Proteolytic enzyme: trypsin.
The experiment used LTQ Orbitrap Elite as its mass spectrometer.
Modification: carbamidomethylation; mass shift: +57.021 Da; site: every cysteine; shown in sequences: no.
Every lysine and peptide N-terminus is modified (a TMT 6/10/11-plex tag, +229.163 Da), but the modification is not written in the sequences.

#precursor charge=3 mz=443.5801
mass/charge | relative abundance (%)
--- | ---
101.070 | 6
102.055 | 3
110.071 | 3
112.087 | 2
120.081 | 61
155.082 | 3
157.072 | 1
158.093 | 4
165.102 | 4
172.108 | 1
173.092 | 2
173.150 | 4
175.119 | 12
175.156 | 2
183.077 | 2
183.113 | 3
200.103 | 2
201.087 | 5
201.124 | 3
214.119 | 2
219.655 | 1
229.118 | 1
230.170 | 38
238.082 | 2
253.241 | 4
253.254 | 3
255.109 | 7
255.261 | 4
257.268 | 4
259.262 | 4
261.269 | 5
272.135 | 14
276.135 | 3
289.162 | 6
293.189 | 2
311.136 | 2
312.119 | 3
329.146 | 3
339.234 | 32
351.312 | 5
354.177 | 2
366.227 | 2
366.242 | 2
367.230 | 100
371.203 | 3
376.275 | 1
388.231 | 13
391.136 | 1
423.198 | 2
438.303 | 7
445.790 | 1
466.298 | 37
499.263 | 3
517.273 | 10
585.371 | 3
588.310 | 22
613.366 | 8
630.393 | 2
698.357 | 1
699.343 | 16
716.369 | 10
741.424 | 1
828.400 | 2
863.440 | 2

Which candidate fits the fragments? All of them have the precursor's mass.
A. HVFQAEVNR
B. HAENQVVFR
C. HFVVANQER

A (HVFQAEVNR).

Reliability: firm, 99%
Peak annotations: 175.12: y1+ | 289.16: y2+ | 388.23: y3+ | 517.27: y4+ | 588.31: y5+ | 716.37: y6+ | 863.44: y7+ | 367.23: b1+ | 466.30: b2+ | 613.37: b3+ | 741.42: b4+ | 158.09: y1-NH3+ | 272.14: y2-NH3+ | 371.20: y3-NH3+ | 499.26: y4-H2O+ | 698.36: y6-H2O+ | 699.34: y6-NH3+ | 339.23: a1+ | 438.30: a2+ | 585.37: a3+ | 172.11: internal QA-CO | 173.09: internal AE-CO | 183.08: internal AE-H2O | 200.10: internal QA | 201.09: internal AE | 201.12: internal EV-CO | 214.12: internal VN | 229.12: internal EV | 276.14: internal FQ | 311.14: internal QAE-H2O | 329.15: internal QAE | 101.07: imm Q | 102.06: imm E | 110.07: imm H | 112.09: imm R-NH3 | 120.08: imm F | 230.17: cleaved tag